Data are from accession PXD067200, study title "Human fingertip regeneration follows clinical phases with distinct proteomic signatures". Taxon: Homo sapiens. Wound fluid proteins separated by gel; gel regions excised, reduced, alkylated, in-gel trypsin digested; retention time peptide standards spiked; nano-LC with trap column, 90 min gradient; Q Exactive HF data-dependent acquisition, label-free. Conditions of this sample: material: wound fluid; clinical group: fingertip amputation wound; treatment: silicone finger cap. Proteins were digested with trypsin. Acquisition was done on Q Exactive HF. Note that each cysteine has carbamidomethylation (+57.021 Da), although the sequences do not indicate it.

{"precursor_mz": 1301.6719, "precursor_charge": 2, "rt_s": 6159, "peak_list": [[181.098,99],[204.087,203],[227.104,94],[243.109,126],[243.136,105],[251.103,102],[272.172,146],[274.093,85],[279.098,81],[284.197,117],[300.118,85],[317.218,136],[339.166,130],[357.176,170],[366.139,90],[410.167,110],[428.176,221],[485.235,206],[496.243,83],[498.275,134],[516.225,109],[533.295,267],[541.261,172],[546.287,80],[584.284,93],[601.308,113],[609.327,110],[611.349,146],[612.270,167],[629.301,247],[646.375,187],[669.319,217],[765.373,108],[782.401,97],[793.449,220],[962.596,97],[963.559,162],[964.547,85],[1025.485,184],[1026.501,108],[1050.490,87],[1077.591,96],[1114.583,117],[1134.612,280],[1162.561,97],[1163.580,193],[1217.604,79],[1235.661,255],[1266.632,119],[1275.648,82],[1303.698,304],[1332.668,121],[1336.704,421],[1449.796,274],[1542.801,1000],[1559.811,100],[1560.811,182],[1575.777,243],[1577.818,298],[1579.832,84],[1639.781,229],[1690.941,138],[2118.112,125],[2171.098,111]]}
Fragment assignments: y3 at 317.218; y5 at 533.295; y6 at 646.375; y7 at 793.449; y9 at 963.559; y10 at 1077.591; y11 at 1134.612; y12 at 1235.661; y13 at 1336.704; y14 at 1449.796; y16 at 1690.941; y20 at 2118.112; b2 at 243.136; b3 at 357.176; b4 at 485.235; b9 at 1025.485; b11 at 1266.632; b15 at 1639.781; y12-H2O++ at 609.327; y15-NH3 at 1560.811; y21-H2O++ at 1114.583; b3-H2O at 339.166; internal-PDS at 300.118; internal-QPDS at 428.176; internal-PDSQL at 541.261; internal-PDSQLQ at 669.319
Candidates:
- [+27.9949]-TLNQPDSQLQLTTGNGLFLSEGLK, 80%
- T[+27.9949]LNQPDSQLQLTTGNGLFLSEGLK, 10%
The fragments leave the site open.
Protein's organism: Homo sapiens; Measured neutral mass: 2601.329 Da